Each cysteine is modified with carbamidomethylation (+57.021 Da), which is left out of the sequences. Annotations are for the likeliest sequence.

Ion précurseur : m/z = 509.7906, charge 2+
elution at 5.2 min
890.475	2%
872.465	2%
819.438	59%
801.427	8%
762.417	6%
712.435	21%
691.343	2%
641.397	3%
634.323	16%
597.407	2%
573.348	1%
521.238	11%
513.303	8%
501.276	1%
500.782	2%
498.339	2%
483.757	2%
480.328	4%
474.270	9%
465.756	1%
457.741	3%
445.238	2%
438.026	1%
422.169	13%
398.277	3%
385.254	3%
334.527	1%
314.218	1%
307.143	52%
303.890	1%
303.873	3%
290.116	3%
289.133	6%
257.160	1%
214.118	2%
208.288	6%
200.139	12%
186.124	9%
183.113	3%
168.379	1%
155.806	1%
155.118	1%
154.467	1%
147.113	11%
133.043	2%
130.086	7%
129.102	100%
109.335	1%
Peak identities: 129.10 -> y1-H2O | 130.09 -> y1-NH3 | 133.04 -> C(cam) immonium | 147.11 -> y1 | 183.11 -> b2-NH3 | 186.12 -> int(KG) | 200.14 -> b2 | 257.16 -> b3 | 289.13 -> y2-H2O | 290.12 -> y2-NH3 | 307.14 -> y2 | 314.22 -> int(KGK) | 385.25 -> b4 | 398.28 -> int(GKLV) | 422.17 -> y3 | 465.76 -> y8-NH3++ | 474.27 -> y8++ | 480.33 -> b5-H2O | 498.34 -> b5 | 500.78 -> prec-H2O++ | 501.28 -> prec-NH3++ | 521.24 -> y4 | 597.41 -> b6 | 634.32 -> y5 | 712.44 -> b7 | 762.42 -> y6 | 801.43 -> y7-H2O | 819.44 -> y7 | 872.47 -> b8
Top hit: AKGKLVDCK
Conf.: secure
Chemical formula: C43H79N13O13S
Share of listed intensity explained: 90%
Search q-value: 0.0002
Measured neutral mass: 1017.567 Da

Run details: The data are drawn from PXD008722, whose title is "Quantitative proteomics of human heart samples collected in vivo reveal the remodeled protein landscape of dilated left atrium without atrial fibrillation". The biological source of the sample is Homo sapiens. Conditions of this sample: material: right atrium biopsy; clinical group: mitral valve regurgitation; fraction: 1. Digestion enzyme: trypsin. Instrument: Q Exactive; fragmentation: HCD.